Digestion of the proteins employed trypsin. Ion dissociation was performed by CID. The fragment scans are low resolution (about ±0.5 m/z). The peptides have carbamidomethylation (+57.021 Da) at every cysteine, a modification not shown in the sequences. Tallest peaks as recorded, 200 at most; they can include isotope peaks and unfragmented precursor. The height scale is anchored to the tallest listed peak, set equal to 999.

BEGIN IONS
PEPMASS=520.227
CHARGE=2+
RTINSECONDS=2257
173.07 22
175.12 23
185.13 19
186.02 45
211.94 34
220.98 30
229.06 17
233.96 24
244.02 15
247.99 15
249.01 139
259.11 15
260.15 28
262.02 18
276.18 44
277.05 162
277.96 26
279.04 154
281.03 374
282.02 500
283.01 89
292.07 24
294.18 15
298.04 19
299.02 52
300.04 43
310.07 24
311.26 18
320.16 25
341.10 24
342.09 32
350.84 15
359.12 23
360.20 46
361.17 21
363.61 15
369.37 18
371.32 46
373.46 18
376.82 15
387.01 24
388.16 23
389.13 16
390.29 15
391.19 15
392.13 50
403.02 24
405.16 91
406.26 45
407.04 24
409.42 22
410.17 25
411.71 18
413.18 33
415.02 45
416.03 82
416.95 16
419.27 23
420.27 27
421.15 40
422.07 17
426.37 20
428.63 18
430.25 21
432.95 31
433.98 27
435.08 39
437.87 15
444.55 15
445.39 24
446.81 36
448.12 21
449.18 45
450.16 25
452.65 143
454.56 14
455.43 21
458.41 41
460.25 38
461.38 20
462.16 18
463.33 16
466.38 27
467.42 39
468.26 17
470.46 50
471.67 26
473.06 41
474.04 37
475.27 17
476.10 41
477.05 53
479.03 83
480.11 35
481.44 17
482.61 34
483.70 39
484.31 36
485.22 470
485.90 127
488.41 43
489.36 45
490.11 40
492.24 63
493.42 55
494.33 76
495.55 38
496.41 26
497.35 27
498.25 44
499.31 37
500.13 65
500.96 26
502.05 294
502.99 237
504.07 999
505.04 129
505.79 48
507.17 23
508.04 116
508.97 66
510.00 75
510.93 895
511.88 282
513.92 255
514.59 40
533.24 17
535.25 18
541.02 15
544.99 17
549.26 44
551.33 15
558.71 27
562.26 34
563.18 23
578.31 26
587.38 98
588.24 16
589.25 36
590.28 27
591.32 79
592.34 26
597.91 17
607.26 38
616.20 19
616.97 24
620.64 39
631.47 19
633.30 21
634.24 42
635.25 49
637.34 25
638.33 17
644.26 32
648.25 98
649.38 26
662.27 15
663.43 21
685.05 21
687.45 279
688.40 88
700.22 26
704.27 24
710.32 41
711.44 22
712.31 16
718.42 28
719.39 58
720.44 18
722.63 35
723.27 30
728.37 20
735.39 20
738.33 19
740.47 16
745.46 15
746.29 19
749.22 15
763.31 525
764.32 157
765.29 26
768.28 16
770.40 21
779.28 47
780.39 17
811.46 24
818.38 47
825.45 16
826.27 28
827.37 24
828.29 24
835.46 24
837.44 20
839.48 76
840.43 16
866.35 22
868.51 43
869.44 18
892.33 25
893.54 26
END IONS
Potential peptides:
1. FEDGWETR: 0.99
Theoretical neutral mass: 1038.4407 Da; Share of listed intensity explained: 18%; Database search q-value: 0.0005; Order not shown by the fragments: none
Marked peaks:
mz,ion
175.12,y1
249.01,a2
276.18,y2
277.05,b2
392.13,b3
405.16,y3
449.18,b4
510.93,parent-H2O^2
635.25,b5
648.25,y5
649.38,y5+i
763.31,y6
892.33,y7